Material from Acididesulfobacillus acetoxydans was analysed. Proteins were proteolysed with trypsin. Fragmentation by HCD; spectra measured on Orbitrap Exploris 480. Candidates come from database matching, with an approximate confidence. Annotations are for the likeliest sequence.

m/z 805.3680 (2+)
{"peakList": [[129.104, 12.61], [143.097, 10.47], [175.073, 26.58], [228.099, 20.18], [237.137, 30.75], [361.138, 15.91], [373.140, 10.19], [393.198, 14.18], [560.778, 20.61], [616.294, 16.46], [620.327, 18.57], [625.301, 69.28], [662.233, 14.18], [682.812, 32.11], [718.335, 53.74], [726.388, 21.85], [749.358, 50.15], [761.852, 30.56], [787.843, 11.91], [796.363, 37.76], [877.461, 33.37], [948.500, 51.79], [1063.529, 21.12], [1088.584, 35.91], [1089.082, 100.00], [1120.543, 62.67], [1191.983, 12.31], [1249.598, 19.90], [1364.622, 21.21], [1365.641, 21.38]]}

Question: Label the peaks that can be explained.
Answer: y3 +MSR 393.20, y5 +NL 620.33, y6 +E 749.36, y7 +K 877.46, y8 +A 948.50, y9 +D 1063.53, y10 +G 1120.54, y10²⁺ 560.78, y11 +E 1249.60, y11²⁺ 625.30, y12 +D 1364.62, y12²⁺ 682.81, y13²⁺ +A 718.34, y14²⁺ +S 761.85, b2 +SS 175.07, b4 +AD 361.14, b7 +EGD 662.23, y11-H2O²⁺ 616.29, b3-H2O 228.10, precursor-H2O²⁺ 796.36, int. ADEG 373.14

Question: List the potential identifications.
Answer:
1) SSADEGDAKENLMSR, high, 99%

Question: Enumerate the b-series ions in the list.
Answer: b2, b4 and b7.

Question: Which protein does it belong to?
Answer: DNA gyrase subunit A (gyrA, A0A8S0Y1R4), residues 401 to 415.